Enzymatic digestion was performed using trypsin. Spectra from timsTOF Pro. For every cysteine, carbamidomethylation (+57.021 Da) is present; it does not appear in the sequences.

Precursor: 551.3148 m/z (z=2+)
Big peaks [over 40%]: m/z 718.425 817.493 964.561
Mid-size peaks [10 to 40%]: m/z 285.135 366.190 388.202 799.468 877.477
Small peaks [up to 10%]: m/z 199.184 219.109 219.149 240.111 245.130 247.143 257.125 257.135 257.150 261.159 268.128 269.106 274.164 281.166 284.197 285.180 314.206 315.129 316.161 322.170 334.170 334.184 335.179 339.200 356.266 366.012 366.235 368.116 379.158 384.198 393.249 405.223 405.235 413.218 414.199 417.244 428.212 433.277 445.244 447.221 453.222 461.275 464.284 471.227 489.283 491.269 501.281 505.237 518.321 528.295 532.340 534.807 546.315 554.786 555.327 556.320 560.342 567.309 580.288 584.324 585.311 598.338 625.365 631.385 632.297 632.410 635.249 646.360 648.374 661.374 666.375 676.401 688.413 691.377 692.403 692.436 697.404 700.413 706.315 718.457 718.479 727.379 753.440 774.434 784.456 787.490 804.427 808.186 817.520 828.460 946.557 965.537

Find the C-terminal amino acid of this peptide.
R (arginine).

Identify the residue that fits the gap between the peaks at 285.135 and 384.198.
The residue matching the gap of 99.063 is valine (V), residue mass 99.068.

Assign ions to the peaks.
internal FV-28 = 219.149 | internal LM = 245.130 | internal FV = 247.143 | a2 = 257.135 | b2 = 285.135 | internal SLL = 314.206 | b3-18 = 366.190 | b3 = 384.198 | y3-17 = 388.202 | y3 = 405.223 | internal SLLM = 445.244 | b4-18 = 453.222 | b4 = 471.227 | y4-17 = 501.281 | y4 = 518.321 | a5 = 556.320 | b5 = 584.324 | y5 = 631.385 | b6 = 697.404 | y6-18 = 700.413 | y6 = 718.425 | y7 = 817.493 | b7 = 828.460 | y8-18 = 946.557 | y8 = 964.561

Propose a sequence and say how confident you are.
HFVSLLMVR [high]